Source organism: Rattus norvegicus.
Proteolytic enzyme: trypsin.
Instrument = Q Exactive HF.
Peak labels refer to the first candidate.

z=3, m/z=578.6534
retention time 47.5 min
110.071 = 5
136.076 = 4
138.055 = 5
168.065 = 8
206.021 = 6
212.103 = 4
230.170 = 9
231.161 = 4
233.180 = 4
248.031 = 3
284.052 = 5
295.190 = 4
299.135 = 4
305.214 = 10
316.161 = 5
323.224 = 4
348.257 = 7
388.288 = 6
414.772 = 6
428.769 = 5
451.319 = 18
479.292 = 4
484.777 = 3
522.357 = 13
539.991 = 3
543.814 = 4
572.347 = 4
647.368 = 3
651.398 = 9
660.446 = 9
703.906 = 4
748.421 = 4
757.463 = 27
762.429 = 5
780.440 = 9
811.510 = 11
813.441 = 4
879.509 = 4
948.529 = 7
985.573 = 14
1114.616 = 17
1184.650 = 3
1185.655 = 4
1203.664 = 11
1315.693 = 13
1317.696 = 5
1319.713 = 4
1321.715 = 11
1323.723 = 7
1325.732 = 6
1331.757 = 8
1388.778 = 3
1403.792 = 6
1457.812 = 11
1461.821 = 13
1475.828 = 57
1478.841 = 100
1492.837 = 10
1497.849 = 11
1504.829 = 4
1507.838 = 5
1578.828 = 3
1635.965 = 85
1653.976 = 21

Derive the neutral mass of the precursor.
1732.938 Da, where the mass equals 3 times (m/z − 1.00728).

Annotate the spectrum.
757.463 b4-H3PO4, 451.319 y1, 1114.616 b7-H3PO4, 985.573 b6-H3PO4, 522.357 y2, 305.214 tag ion, 660.446 a3, 780.440 y4, 651.398 y3, 948.529 y6-H3PO4, 428.769 b5-H3PO4++, 762.429 y4-H2O, 231.161 b1++, 572.347 b2-NH3, 879.509 y5, 1185.655 b8-H3PO4, 295.190 b2++

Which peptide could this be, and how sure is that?
- [+304.2071]-RQVS[+79.9663]VEEAK[+304.2071]	confident

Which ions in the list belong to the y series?
y1, y2, y3, y4 and y5.

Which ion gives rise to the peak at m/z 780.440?
The peak at m/z 780.440 is assigned to y4, which represents the last 4 residues (EEAK), charge 1+.

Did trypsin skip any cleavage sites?
It contains 1, located after R1.